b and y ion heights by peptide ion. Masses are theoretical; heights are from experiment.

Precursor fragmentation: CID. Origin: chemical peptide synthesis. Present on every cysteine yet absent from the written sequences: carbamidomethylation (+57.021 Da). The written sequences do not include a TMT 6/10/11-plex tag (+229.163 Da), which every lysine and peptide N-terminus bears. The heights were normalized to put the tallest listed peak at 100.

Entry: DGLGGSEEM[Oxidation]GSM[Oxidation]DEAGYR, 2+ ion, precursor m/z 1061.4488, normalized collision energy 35
345.197|40 b1
466.241|20 y4
595.283|100 y5
845.420|20 b7
974.463|40 b8
1527.614|40 b13
1777.700|20 y17

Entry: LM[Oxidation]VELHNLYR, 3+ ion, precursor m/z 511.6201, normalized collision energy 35
338.182|1 y2
351.688|11 y5²⁺
408.230|14 y6²⁺
451.266|3 y3
484.775|13 b6²⁺
490.290|100 b2
541.797|2 b7²⁺
565.309|13 y4
589.358|3 b3
598.339|4 b8²⁺
679.871|2 b9²⁺
702.368|6 y5
718.401|10 b4
815.452|2 y6
831.485|5 b5

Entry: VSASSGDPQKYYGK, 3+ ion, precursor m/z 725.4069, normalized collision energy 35
329.239|2 b1
433.297|1 y2
487.308|1 b3
558.845|2 y5²⁺
596.361|2 y3
671.400|100 y7²⁺
708.398|2 b10²⁺
759.424|2 y4
789.930|2 b11²⁺
833.420|38 b7
844.456|1 y11²⁺
871.462|1 b12²⁺
923.491|6 y13²⁺

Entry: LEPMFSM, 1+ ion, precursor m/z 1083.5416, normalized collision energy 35
343.254|13 b1
384.159|1 y3
472.297|100 b2
569.350|8 b3
612.252|11 y5
700.390|37 b4
741.295|3 y6
847.459|65 b5
934.491|46 b6

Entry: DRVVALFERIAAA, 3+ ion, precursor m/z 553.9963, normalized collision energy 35
232.129|1 y3
251.161|11 y5²⁺
300.687|5 b3²⁺
345.213|7 y4
350.221|3 b4²⁺
385.740|5 b5²⁺
442.282|8 b6²⁺
481.277|3 y9²⁺
501.298|32 b2
515.816|24 b7²⁺
530.811|100 y10²⁺
580.337|15 b8²⁺
630.357|7 y6
658.388|18 b9²⁺
699.435|2 b4
714.930|3 b10²⁺
750.448|4 b11²⁺
777.425|24 y7
785.967|2 b12²⁺
890.509|8 y8
961.547|5 y9
1060.615|2 y10
1159.667|2 b8